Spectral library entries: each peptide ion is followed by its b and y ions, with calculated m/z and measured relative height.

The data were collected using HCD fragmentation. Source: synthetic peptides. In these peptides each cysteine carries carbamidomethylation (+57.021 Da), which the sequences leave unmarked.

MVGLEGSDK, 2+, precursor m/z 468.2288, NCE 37
147.113 = 21 = y1, 231.116 = 20 = b2, 262.140 = 30 = y2, 288.138 = 12 = b3, 349.172 = 26 = y3
406.193 = 65 = y4, 535.236 = 41 = y5, 648.320 = 11 = y6, 705.341 = 100 = y7, 804.410 = 22 = y8

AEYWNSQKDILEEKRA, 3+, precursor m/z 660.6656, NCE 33
187.629 = 1 = y3 2+, 201.087 = 90 = b2, 246.156 = 11 = y2, 252.150 = 1 = y4 2+, 316.672 = 3 = y5 2+
364.150 = 24 = b3, 373.214 = 16 = y6 2+, 374.251 = 41 = y3, 429.756 = 10 = y7 2+, 487.269 = 2 = y8 2+
503.294 = 33 = y4, 550.230 = 7 = b4, 551.317 = 14 = y9 2+, 561.746 = 6 = b9 2+, 615.346 = 7 = y10 2+
632.336 = 73 = y5, 658.862 = 42 = y11 2+, 664.273 = 2 = b5, 715.884 = 100 = y12 2+, 745.420 = 65 = y6
751.305 = 1 = b6, 808.923 = 77 = y13 2+, 858.504 = 25 = y7, 890.455 = 76 = y14 2+, 945.971 = 3 = b15 2+
954.976 = 7 = y15 2+, 973.531 = 38 = y8, 1101.626 = 17 = y9, 1122.485 = 14 = b9, 1229.685 = 5 = y10
1235.569 = 5 = b10, 1316.717 = 7 = y11, 1430.760 = 6 = y12

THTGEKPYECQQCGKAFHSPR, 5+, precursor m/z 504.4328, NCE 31
175.119 = 13 = y1, 180.106 = 3 = y3 2+, 239.114 = 100 = b2, 248.635 = 13 = y4 2+, 272.172 = 34 = y2
322.169 = 2 = y5 2+, 340.162 = 13 = b3, 353.843 = 3 = y9 3+, 357.688 = 6 = y6 2+, 359.204 = 68 = y3
397.183 = 4 = b4, 421.735 = 8 = y7 2+, 439.216 = 2 = y11 3+, 444.528 = 2 = b11 3+, 450.246 = 35 = y8 2+
457.722 = 6 = b8 2+, 487.214 = 5 = b12 3+, 492.559 = 4 = y12 3+, 496.263 = 32 = y4, 522.243 = 16 = b9 2+
526.226 = 14 = b5, 530.261 = 62 = y9 2+, 535.573 = 4 = y13 3+, 589.928 = 7 = y14 3+, 594.291 = 12 = y10 2+
602.259 = 18 = b10 2+, 622.279 = 16 = y15 3+, 625.942 = 5 = b16 3+, 643.331 = 24 = y5, 654.321 = 9 = b6
664.977 = 4 = y16 3+, 666.288 = 14 = b11 2+, 674.965 = 3 = b17 3+, 714.368 = 28 = y6, 726.998 = 3 = y18 3+
730.317 = 7 = b12 2+, 738.335 = 12 = y12 2+, 802.856 = 9 = y13 2+, 806.367 = 4 = y20 3+, 842.463 = 2 = y7
884.388 = 6 = y14 2+, 899.485 = 6 = y8, 902.891 = 2 = b15 2+, 932.914 = 7 = y15 2+, 1043.479 = 3 = b9
1059.515 = 3 = y9